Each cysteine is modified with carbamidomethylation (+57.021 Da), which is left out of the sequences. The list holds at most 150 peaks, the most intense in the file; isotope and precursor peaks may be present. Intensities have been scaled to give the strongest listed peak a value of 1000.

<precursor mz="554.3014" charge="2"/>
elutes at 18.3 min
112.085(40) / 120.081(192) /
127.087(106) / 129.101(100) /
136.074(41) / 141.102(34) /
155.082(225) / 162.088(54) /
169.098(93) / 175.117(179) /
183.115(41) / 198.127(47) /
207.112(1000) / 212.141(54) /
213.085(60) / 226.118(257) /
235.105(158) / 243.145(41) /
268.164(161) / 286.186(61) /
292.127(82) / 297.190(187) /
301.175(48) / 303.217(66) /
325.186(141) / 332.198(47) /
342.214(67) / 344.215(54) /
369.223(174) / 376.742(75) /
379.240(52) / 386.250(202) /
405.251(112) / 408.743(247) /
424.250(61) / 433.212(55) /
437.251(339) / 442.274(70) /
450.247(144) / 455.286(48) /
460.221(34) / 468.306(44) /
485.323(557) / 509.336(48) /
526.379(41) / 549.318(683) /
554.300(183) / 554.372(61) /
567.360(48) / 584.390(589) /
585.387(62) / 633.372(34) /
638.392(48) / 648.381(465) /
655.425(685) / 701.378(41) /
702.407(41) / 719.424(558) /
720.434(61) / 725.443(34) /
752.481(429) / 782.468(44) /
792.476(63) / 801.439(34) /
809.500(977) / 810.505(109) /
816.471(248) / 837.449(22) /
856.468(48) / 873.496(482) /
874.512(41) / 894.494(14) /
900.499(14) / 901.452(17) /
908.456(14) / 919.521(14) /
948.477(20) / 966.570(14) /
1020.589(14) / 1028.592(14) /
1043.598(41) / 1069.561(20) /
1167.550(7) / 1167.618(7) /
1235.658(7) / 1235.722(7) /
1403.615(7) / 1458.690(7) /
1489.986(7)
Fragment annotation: 120.08 imm. F | 127.09 int(GP-28) | 141.10 int(PA-28) | 155.08 int(GP) | 169.10 int(PA) | 175.12 y_1 | 207.11 a_2 | 226.12 int(GPA) | 235.11 b_2 | 268.16 int(PAV) | 286.19 y_2-17 | 292.13 b_3 | 303.22 y_2 | 325.19 int(GPAV) | 376.74 y_7-64^2 | 386.25 y_3-64 | 405.25 y_8-64^2 | 408.74 y_7^2 | 437.25 y_8^2 | 450.25 y_3 | 460.22 b_5 | 549.32 y_4 | 554.30 precursor^2 | 584.39 y_5-64 | 648.38 y_5 | 655.43 y_6-64 | 702.41 y_6-17 | 719.42 y_6 | 752.48 y_7-64 | 809.50 y_8-64 | 810.51 y_8-64 isotope | 816.47 y_7 | 856.47 y_8-17 | 873.50 y_8
Top candidate: SFGPAVVM(ox)KR
Probability: 0.99
Modifications: oxidation on M8
Chemical formula: C49H82N14O13S
Species: Oryctolagus cuniculus
Measured neutral mass: 1106.588 Da
Order not shown by the fragments: S1-F2

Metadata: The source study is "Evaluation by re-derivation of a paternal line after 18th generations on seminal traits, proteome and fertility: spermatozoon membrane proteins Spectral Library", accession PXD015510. Organism(s): Oryctolagus cuniculus cuniculus. Sample conditions: strain: paternal line R; material: spermatozoa. Cleaved with trypsin. These spectra were measured on TripleTOF 5600.